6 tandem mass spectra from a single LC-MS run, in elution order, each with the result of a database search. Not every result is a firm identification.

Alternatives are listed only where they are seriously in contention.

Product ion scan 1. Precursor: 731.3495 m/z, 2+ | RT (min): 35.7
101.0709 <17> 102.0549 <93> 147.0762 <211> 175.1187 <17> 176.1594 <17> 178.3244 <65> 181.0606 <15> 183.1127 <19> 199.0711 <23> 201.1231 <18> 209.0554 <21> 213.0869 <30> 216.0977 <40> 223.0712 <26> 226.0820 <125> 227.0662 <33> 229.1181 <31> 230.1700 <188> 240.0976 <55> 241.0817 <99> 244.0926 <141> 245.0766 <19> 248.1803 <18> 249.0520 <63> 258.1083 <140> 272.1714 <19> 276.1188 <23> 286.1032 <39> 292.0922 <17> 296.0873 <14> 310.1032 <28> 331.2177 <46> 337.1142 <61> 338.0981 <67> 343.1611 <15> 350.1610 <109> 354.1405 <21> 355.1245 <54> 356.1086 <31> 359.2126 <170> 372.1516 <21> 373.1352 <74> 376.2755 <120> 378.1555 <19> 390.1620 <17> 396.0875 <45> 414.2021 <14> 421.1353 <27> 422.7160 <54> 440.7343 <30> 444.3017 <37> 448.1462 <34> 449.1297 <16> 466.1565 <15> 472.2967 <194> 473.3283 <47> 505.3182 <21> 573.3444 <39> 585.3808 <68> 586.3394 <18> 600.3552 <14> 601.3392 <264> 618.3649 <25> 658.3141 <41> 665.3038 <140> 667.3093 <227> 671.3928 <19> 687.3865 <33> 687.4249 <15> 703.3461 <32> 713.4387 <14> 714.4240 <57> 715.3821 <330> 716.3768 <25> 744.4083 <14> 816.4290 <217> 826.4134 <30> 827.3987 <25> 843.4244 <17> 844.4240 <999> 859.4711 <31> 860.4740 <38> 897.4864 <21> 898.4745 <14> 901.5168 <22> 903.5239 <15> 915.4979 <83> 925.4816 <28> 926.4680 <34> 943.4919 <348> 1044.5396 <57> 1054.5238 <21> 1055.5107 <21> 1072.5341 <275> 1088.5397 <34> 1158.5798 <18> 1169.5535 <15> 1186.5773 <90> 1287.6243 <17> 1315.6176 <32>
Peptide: (tmt)-ELENEVENEQ 0.99
Molecular formula: C57[13C]4H97N14[15N]O26
Precursor error: +0.7 ppm
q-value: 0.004
Fragment annotation:
b5 844.4240
b6 943.4919
b4 715.3821
b7 1072.5341
b3 601.3392
a5 816.4290
y1 147.0762
b2 472.2967
intact tag 230.1700
b1 359.2126
internal EN 244.0926
y2-H2O 258.1083
internal EN-H2O 226.0820
imm. E 102.0549
b8 1186.5773
a6 915.4979
y3-NH3 373.1352
a7 1044.5396
a1 331.2177
internal EN-CO 216.0977
a3 573.3444
a2 444.3017
b6-NH3 926.4680
a4 687.3865
b9 1315.6176
internal EV 229.1181
b5-H2O 826.4134
b6-H2O 925.4816
b5-NH3 827.3987
y2 276.1188
b7-H2O 1054.5238
b7-NH3 1055.5107
y3-H2O 372.1516
a8 1158.5798
internal EV-CO 201.1231
a9 1287.6243
y3 390.1620
imm. Q 101.0709
b8-NH3 1169.5535
internal NEV 343.1611

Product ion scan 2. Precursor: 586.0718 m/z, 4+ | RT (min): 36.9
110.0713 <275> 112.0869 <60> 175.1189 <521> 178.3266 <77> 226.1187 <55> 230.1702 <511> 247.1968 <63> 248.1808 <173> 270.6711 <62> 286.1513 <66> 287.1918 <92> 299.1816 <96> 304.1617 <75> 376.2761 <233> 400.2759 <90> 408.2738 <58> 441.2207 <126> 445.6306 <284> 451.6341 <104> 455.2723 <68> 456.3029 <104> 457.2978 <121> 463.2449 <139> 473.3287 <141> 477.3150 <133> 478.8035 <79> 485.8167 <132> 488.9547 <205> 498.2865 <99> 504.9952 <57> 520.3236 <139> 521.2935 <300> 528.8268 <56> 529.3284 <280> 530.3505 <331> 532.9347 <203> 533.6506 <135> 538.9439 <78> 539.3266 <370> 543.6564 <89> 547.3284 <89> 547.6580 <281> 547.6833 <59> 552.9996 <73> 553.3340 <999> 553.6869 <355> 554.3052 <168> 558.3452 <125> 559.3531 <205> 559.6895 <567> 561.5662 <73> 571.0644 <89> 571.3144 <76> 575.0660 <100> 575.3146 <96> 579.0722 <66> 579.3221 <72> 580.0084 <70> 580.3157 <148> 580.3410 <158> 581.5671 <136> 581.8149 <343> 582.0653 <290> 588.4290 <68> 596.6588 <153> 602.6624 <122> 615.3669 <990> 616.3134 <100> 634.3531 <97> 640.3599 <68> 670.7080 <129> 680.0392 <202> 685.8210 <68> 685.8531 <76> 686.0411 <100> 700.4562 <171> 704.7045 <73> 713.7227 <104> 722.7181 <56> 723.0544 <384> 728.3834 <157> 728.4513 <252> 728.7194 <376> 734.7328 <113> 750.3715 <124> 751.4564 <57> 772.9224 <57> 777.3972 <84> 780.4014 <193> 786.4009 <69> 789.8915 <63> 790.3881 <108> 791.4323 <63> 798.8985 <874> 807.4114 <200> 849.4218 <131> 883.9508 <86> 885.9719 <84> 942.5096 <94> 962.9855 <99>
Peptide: (tmt)-GLGTGLPERPRESPQ(-nh3)LHER 0.70
Fragment annotation:
b5 615.3669
y13-NH3(2+) 798.8985
y1 175.1189
intact tag 230.1702
b18(3+) 723.0544
parent-NH3(4+) 581.8149
a4 530.3505
parent-NH3(4+) 13C 582.0653
imm. H 110.0713
b6 728.4513
b17(3+) 680.0392
y13(2+) 807.4114
a6 700.4562
y4 554.3052
b15(3+) 596.6588
y11(3+) 463.2449
parent-H2O(4+) 581.5671
y7 849.4218
y3 441.2207
b4 558.3452
y12-NH3(2+) 750.3715
b3 457.2978
y10(2+) 616.3134
b12(3+) 498.2865
y17-NH3(2+) 962.9855
b16(3+) 634.3531
b16-NH3(2+) 942.5096
b1 287.1918
b2 400.2759
y15-NH3(2+) 883.9508
b15-NH3(2+) 885.9719
y11-NH3(2+) 685.8531
y2 304.1617
b11(3+) 455.2723
y2-H2O 286.1513
imm. R-NH3 112.0869

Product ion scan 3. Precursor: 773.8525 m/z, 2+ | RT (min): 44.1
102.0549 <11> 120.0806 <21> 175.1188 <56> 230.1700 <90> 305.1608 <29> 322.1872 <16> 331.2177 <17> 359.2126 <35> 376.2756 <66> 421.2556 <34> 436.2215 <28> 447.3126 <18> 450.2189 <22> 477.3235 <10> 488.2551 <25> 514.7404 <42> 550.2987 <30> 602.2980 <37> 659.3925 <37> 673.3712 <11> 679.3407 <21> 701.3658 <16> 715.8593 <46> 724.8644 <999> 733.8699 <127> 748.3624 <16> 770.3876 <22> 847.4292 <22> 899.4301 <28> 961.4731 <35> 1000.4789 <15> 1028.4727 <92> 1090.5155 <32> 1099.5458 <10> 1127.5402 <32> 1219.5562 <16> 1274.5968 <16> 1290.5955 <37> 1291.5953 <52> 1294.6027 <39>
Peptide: (tmt)-EENVS(ph)EEVFR 0.99
Molecular formula: C60[13C]4H101N15[15N]O26P
Precursor error: -0.7 ppm
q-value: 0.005
Fragment annotation:
parent-H3PO4(2+) 724.8644
b7-H3PO4 1028.4727
intact tag 230.1700
y1 175.1188
b3 602.2980
y8-H3PO4 961.4731
b1 359.2126
y3 421.2556
y9-H3PO4 1090.5155
b8-H3PO4 1127.5402
y4 550.2987
y2-NH3 305.1608
b6-H3PO4 899.4301
b2 488.2551
b5-H3PO4 770.3876
y7-H3PO4 847.4292
y5 679.3407
imm. F 120.0806
a1 331.2177
y2 322.1872
b4 701.3658
y6-H3PO4 748.3624
imm. E 102.0549
a4 673.3712

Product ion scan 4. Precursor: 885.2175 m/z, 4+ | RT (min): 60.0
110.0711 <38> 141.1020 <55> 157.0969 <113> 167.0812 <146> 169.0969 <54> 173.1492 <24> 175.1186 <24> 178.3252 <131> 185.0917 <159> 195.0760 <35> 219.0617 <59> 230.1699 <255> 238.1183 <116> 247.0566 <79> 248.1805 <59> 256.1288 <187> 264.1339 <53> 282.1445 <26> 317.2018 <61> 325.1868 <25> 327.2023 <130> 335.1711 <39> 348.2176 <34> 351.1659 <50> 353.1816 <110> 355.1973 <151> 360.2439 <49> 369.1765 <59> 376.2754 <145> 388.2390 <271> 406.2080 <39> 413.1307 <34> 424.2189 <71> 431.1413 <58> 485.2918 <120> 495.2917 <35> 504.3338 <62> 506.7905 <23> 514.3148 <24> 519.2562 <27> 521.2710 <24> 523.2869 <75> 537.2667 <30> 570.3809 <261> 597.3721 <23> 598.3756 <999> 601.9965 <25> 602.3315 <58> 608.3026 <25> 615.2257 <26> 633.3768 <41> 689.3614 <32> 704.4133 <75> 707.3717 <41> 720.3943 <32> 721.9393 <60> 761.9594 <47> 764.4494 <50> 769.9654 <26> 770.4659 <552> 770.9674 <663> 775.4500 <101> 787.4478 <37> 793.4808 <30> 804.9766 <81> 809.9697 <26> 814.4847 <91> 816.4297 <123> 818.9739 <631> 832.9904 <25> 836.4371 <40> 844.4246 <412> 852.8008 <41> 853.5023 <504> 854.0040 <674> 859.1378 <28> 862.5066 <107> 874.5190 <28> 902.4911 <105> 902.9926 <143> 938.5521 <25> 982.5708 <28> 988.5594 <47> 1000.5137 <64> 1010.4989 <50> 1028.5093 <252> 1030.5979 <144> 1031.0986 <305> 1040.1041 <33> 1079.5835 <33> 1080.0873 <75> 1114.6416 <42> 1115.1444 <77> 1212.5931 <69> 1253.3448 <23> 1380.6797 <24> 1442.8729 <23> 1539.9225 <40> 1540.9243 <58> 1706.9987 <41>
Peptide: (tmt)-SAPIPC(mmts)PSPSPAPSAVPS(ph)PPK(tmt)NVAAEQK(tmt) 0.99
Molecular formula: C145[13C]12H257N35[15N]3O47PS2
Precursor error: +0.8 ppm
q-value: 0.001
Fragment annotation:
b4 598.3756
y12-H3PO4(2+) 13C 854.0040
y10(2+) 13C 770.9674
y10(2+) 770.4659
y12-H3PO4(2+) 853.5023
b6 844.4246
y16-H3PO4(2+) 13C 1031.0986
b2 388.2390
a4 570.3809
intact tag 230.1699
b8 1028.5093
internal SPA 256.1288
internal PS 185.0917
internal PSAV 355.1973
internal PS-H2O 167.0812
y1 376.2754
y16-H3PO4(2+) 1030.5979
y12(2+) 13C 902.9926
a6 816.4297
b3 485.2918
internal SPA-H2O 238.1183
internal PS-CO 157.0969
internal PSPA 353.1816
y12(2+) 902.4911
y5 775.4500
y11-H3PO4(2+) 804.9766
internal PC(mmts) 247.0566
y18-H3PO4(2+) 13C 1115.1444
internal PAPSAV 523.2869
y16(2+) 13C 1080.0873
y4 704.4133
internal PAPSA 424.2189
b10 1212.5931
a8 1000.5137
y2 504.3338
b1 317.2018
y9(2+) 721.9393
internal PC(mmts)-CO 219.0617
internal PSPS 369.1765
y10 13C 1540.9243
internal PC(mmts)PS 431.1413
internal AP-CO 141.1020
internal AP 169.0969
internal PSP-H2O 264.1339
b8-H2O 1010.4989
a2 360.2439
y10-NH3(2+) 761.9594
y7 988.5594
y18-H3PO4(2+) 1114.6416
y3 633.3768
y10 1539.9225
y16(2+) 1079.5835
internal PSPSPA 537.2667
y6 874.5190
internal PC(mmts)PSPS 615.2257
internal PSP 282.1445
y12(3+) 601.9965
y14-H3PO4(2+) 938.5521
b12 1380.6797
y9 1442.8729

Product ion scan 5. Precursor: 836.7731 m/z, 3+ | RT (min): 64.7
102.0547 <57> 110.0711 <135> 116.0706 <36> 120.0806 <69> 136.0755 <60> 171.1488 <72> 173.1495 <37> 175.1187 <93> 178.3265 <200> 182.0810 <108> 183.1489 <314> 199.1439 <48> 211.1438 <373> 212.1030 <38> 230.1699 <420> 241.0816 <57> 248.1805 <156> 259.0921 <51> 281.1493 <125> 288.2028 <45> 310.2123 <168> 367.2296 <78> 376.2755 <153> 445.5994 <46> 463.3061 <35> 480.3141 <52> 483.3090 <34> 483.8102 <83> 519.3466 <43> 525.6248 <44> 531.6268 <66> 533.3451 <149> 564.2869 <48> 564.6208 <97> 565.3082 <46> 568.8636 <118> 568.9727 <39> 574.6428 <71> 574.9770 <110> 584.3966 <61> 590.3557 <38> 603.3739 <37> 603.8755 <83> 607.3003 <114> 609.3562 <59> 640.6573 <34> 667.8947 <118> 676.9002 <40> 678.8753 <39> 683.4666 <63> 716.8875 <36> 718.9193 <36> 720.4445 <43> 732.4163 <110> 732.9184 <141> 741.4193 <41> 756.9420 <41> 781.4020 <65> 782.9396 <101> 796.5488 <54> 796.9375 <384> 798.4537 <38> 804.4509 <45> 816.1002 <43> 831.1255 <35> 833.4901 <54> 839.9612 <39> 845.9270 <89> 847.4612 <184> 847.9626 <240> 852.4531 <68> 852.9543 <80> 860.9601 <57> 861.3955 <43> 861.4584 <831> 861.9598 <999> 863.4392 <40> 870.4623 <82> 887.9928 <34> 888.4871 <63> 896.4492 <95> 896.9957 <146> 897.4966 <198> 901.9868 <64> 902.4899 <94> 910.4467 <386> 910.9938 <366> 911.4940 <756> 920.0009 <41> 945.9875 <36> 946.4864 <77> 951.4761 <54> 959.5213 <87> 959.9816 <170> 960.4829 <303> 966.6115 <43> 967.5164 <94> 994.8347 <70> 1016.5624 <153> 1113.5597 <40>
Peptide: (tmt)-HLEK(tmt)VAS(ph)EEEEVPLVVY 0.99
Molecular formula: C105[13C]8H181N22[15N]2O37P
Precursor error: +0.3 ppm
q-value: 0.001
Fragment annotation:
b11-H3PO4(2+) 13C 861.9598
b11-H3PO4(2+) 861.4584
b12-H3PO4(2+) 13C 911.4940
intact tag 230.1699
b11(2+) 910.4467
b10-H3PO4(2+) 796.9375
b12-H3PO4(2+) 910.9938
b12(2+) 13C 960.4829
b12(2+) 959.9816
internal VPL 310.2123
b5(2+) 533.3451
b9-H3PO4(2+) 13C 732.9184
imm. H 110.0711
y2 281.1493
b6(2+) 568.8636
b8-H3PO4(2+) 667.8947
b9-H3PO4(2+) 732.4163
y1 182.0810
b10(2+) 845.9270
b13-H3PO4(2+) 959.5213
b4(2+) 483.8102
b1 367.2296
b9(2+) 781.4020
imm. Y 136.0755
b3 609.3562
imm. E 102.0547
b12-NH3(2+) 951.4761
b2 480.3141
b4 966.6115
y5 590.3557
b7-H3PO4(2+) 603.3739
b8(2+) 716.8875

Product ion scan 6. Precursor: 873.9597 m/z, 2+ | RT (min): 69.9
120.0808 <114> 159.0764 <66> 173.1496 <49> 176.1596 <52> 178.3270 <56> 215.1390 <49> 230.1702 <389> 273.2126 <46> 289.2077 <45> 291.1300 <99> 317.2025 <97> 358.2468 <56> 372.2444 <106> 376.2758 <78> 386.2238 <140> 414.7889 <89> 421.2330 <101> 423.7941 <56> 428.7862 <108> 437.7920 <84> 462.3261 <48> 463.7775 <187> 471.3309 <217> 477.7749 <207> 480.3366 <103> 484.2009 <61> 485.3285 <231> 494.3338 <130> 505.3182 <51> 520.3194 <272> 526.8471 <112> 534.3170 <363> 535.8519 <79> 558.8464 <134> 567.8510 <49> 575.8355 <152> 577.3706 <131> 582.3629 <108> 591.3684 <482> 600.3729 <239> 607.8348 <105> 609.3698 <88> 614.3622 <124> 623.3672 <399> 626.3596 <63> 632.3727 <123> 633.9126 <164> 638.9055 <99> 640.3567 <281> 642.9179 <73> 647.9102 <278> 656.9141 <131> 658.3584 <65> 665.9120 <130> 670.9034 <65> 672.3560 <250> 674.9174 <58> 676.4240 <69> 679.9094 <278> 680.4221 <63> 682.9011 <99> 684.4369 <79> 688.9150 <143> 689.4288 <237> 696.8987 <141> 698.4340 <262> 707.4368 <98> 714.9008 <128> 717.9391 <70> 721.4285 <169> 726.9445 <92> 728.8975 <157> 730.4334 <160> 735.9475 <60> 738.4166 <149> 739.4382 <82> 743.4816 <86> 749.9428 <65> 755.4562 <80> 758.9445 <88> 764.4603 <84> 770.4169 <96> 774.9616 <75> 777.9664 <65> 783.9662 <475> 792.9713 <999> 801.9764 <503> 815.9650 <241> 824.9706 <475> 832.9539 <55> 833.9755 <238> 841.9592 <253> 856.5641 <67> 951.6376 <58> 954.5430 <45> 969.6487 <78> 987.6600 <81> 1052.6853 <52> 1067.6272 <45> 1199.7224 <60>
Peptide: (tmt)-SS(ph)K(tmt)LIM(ox)ELTGGG 0.85; (tmt)-S(ph)SK(tmt)LIM(ox)ELTGGG 0.10
Positional isomers that this scan does not fully resolve.
Molecular formula: C66[13C]8H130N15[15N]2O26PS
Precursor error: +0.5 ppm
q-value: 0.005
Fragment annotation under the best match:
parent-H3PO4(2+) 824.9706
b7-H3PO4(2+) 623.3672
intact tag 230.1702
b8-H3PO4(2+) 679.9094
parent-CH4SO(2+) 841.9592
b7(2+) 672.3560
b9-H3PO4(2+) 730.4334
b8(2+) 728.8975
b2-H3PO4 386.2238
b6-H3PO4(2+) 558.8464
b6(2+) 607.8348
y4 291.1300
b1 317.2025
b9-H2O(2+) 770.4169
b10-H3PO4(2+) 758.9445
b3-H3PO4 743.4816
b5-H3PO4 969.6487
b4-H3PO4 856.5641
b2 484.2009
y10-CH4SO 1199.7224
b4 954.5430
a1 289.2077
b5 1067.6272

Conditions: The specimen is from Mus musculus. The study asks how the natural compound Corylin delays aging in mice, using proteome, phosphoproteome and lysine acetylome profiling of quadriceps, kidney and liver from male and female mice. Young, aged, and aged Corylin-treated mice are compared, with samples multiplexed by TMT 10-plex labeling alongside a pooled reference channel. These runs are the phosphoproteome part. Conditions of this sample: strain: C57BL/6J; material: quadriceps muscle; extract: TiO2 phosphopeptide enrichment (acetyl-lysine flow-through); sex: male; mixed groups: young, aged, aged + Corylin, pooled reference. Protease: trypsin. Data acquired on Orbitrap Fusion Lumos.